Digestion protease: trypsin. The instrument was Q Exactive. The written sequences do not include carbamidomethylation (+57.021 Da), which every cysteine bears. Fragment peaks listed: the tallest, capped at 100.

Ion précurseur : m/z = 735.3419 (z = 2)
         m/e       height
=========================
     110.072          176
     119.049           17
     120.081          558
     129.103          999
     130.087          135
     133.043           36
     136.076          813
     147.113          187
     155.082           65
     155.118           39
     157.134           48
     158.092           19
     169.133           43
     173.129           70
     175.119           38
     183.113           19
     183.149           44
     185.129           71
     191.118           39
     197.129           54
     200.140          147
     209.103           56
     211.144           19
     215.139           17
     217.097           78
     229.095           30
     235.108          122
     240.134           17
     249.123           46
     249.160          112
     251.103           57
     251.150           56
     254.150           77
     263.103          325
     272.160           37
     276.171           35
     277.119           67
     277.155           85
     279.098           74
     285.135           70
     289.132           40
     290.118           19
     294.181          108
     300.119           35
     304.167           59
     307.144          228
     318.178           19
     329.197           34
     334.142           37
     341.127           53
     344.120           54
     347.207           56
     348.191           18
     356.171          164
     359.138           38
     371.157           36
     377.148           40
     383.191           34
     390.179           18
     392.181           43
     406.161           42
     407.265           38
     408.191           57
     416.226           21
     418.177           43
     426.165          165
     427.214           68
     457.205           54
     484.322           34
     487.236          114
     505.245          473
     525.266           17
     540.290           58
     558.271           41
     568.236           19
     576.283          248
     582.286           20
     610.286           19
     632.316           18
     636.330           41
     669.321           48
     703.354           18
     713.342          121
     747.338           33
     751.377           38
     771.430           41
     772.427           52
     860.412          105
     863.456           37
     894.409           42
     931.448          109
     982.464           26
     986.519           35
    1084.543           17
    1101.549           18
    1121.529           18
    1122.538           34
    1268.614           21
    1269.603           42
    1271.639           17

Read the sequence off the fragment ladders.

In neutral form, the 2+ precursor at m/z 735.3419 has a mass of 1468.669 Da.

y ions, from the C-terminus, starting at water plus a proton (19.018):
y1 147.113: +128.095 = K
y2 307.144: +160.031 = C(+57.02)
y3 408.191: +101.047 = T
y4 505.245: +97.054 = P
y5 576.283: +71.038 = A
y6 713.342: +137.059 = H
y7 860.412: +147.070 = F
y8 931.448: +71.036 = A
From: last y ion; to: whole peptide (MH+); difference: 538.23 = a stretch that the mass alone does not identify

b ladder as read from the N-terminus, with a proton (1.007) as the base:
b2 263.103: +262.096 = perhaps D + F, or M + M (order unknown)
b3 426.165: +163.062 = Y
b5 610.286: +184.121 = perhaps A + L/I (order unknown)
b7 894.409: +284.123 = perhaps F + H (order unknown)

Across the two ladders, b 426.165 to the complement of y 931.448: 113.07 = L/I

What the steps support is (262.096 Da)YLAFHAPTCK; they leave the rest open. I and L are not distinguished.

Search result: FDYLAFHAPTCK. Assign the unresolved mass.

Gap 262.096 -> FD (262.095)
Calculated mass 1468.681 Da; observed 1468.669 Da.

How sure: 90%
Identified fragments: 147.113 = y1, 307.144 = y2, 408.191 = y3, 505.245 = y4, 576.283 = y5, 713.342 = y6, 860.412 = y7, 931.448 = y8, 263.103 = b2, 426.165 = b3, 610.286 = b5, 894.409 = b7, 582.286 = b10(2+), 129.103 = y1-H2O, 130.087 = y1-NH3, 289.132 = y2-H2O, 290.118 = y2-NH3, 390.179 = y3-H2O, 487.236 = y4-H2O, 558.271 = y5-H2O, 235.108 = a2, 157.134 = internal-LA-CO, 185.129 = internal-LA, 209.103 = internal-HA, 249.160 = internal-YL-CO, 251.103 = internal-DY-CO, 277.155 = internal-YL, 279.098 = internal-DY, 285.135 = internal-FH, 341.127 = internal-PTC-H2O, 348.191 = internal-YLA, 356.171 = internal-AFH, 359.138 = internal-PTC, 392.181 = internal-DYL, 110.072 = immonium H, 120.081 = immonium F, 133.043 = immonium C(cam), 136.076 = immonium Y